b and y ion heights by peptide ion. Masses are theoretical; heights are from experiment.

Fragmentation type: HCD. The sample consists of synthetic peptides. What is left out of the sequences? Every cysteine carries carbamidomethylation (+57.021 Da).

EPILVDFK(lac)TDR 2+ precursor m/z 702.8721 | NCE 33
```
175.119|214 = y1
227.103|59 = b2
290.146|30 = y2
340.187|41 = b3
369.693|9 = y5²⁺
391.194|77 = y3
453.271|43 = b4
552.339|13 = b5
591.310|93 = y4
638.351|12 = y10²⁺
738.378|384 = y5
853.405|999 = y6
952.473|758 = y7
1065.557|464 = y8
1178.642|135 = y9
```

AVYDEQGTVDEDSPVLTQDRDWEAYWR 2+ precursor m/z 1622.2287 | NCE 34
```
171.113|105 = b2
175.119|590 = y1
524.262|131 = y3
595.299|529 = y4
724.341|121 = y5
910.421|911 = y6
961.463|999 = y15²⁺
1083.498|332 = y17²⁺
1181.549|162 = y8
```

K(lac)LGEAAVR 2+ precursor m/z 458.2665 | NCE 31
```
175.119|150 = y1
273.156|8 = y5²⁺
274.187|23 = y2
314.207|99 = b2
345.224|39 = y3
371.229|37 = b3
416.262|177 = y4
500.271|11 = b4
545.304|48 = y5
571.309|7 = b5
602.326|999 = y6
715.410|256 = y7
741.414|1 = b7
```

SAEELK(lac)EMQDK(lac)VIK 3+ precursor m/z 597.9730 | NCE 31
```
147.113|999 = y1
159.076|821 = b2
180.136|11 = y3²⁺
260.197|431 = y2
288.119|310 = b3
359.265|54 = y3
417.162|372 = b4
430.206|69 = b7²⁺
530.246|173 = b5
559.381|206 = y4
631.837|88 = y9²⁺
674.408|427 = y5
730.362|139 = b6
802.467|490 = y6
823.403|38 = b13²⁺
859.404|352 = b7
933.507|393 = y7
990.445|45 = b8
1062.550|458 = y8
1262.666|63 = y9
1375.750|24 = y10
1433.646|28 = b11
```